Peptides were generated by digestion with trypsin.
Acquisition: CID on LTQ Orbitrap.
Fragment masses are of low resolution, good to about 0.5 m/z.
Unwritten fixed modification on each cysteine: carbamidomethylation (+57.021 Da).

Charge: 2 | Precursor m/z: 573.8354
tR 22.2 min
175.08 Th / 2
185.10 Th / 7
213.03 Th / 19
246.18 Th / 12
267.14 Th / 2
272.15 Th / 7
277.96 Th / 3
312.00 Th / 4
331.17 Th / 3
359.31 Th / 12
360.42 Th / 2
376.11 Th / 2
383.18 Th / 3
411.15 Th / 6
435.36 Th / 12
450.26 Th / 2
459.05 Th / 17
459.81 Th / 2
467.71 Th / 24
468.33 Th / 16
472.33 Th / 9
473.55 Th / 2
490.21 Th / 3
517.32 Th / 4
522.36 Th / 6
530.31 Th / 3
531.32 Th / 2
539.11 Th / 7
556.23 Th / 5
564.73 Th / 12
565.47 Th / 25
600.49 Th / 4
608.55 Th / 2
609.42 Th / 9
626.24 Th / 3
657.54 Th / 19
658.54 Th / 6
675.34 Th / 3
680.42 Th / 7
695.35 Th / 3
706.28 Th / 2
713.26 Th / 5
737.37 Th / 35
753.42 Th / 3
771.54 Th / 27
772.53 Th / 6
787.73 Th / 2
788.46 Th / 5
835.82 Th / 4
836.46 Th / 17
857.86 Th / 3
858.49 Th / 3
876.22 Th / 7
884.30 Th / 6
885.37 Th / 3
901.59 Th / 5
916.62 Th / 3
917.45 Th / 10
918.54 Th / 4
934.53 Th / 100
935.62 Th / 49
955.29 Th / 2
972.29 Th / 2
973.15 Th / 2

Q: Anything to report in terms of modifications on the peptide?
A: No, nothing to report.

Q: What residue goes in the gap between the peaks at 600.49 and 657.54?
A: The gap equals 57.05 and corresponds to glycine (G), which has a residue mass of 57.02.

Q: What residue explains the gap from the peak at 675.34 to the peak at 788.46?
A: Gap of 113.12 observed, consistent with residue mass 113.08 for leucine or isoleucine (L/I).

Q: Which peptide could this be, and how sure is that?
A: IVYNGQIIAR (prob. 0.99)

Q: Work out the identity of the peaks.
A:
* 175.08 = y1
* 185.10 = a2
* 213.03 = b2
* 246.18 = y2
* 359.31 = y3
* 360.42 = y3 isotope
* 376.11 = b3
* 467.71 = y8++
* 472.33 = y4 or b4-H2O
* 490.21 = b4
* 530.31 = b5-NH3
* 564.73 = precursor-H2O++
* 600.49 = y5
* 657.54 = y6
* 658.54 = y6 isotope
* 675.34 = b6
* 771.54 = y7
* 772.53 = y7 isotope
* 788.46 = b7
* 901.59 = b8
* 917.45 = y8-NH3
* 918.54 = y8-NH3 isotope
* 934.53 = y8
* 935.62 = y8 isotope

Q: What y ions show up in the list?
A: y1, y2, y3, y5, y6, y7 and y8.

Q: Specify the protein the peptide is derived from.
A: Chemotaxis protein CheW (LNN31_11270, A0ABY6HAL1, Acetobacterium wieringae), residues 364 to 373 (shared; other genes: 2).

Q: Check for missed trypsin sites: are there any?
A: No.